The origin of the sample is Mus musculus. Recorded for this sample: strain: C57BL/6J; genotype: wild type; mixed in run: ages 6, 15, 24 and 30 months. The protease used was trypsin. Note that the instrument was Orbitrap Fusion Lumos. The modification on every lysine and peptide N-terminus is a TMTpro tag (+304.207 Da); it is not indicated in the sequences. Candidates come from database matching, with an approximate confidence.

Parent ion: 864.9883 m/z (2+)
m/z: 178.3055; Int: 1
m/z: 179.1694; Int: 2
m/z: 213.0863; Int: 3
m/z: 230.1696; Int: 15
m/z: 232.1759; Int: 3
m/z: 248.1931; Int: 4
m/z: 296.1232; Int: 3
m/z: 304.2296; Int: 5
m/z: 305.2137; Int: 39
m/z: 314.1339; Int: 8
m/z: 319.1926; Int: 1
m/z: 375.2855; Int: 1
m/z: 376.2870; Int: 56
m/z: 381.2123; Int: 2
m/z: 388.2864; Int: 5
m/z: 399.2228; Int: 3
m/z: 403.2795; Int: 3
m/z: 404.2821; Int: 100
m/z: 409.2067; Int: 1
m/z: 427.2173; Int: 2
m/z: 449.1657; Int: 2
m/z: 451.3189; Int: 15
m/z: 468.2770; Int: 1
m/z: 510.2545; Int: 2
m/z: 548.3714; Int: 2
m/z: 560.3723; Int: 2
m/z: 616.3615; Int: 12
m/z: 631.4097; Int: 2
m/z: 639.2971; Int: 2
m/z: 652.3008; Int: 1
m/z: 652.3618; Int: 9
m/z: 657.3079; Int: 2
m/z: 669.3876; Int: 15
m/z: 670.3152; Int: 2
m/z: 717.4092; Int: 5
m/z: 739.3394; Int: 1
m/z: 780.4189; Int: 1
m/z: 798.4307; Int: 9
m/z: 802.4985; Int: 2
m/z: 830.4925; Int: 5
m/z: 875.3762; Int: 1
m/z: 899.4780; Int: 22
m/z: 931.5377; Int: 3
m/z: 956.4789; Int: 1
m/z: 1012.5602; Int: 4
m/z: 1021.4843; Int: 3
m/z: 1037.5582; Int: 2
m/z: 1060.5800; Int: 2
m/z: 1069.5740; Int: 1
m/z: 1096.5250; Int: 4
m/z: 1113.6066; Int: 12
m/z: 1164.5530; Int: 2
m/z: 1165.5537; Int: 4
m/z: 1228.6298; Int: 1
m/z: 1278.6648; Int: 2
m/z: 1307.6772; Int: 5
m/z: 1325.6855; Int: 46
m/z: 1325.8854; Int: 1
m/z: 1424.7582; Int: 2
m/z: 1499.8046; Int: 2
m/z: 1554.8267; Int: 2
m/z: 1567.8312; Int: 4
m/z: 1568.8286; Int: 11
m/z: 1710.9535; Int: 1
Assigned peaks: y1 +K at 451.3189, y2 +W[Dioxidation] at 669.3876, y3 +E at 798.4307, y4 +T at 899.4780, y5 +I at 1012.5602, y6 +T at 1113.6066, y7 +D at 1228.6298, y8 +P at 1325.6855, b1 +V at 404.2821, b3 +PD at 616.3615, b4 +T at 717.4092, b5 +I at 830.4925, b6 +T at 931.5377, b7 +E at 1060.5800, y2-NH3 at 652.3618, y3-H2O at 780.4189, y8-H2O at 1307.6772, a1 at 376.2870, a5 at 802.4985, int. PD at 213.0863, int. PDT-H2O at 296.1232, int. PDT at 314.1339, int. PDTI at 427.2173, int. TEW[Dioxidation] at 449.1657, int. PDTITE at 657.3079, intact tag at 305.2137
Potential peptides:
1) VPDTITEW[Dioxidation]K 90%
Chemical formula: C66[13C]14H127N13[15N]4O24
Calculated monoisotopic mass: 1727.9591 Da
Precursor error: +1.7 ppm
Explained intensity: 78%
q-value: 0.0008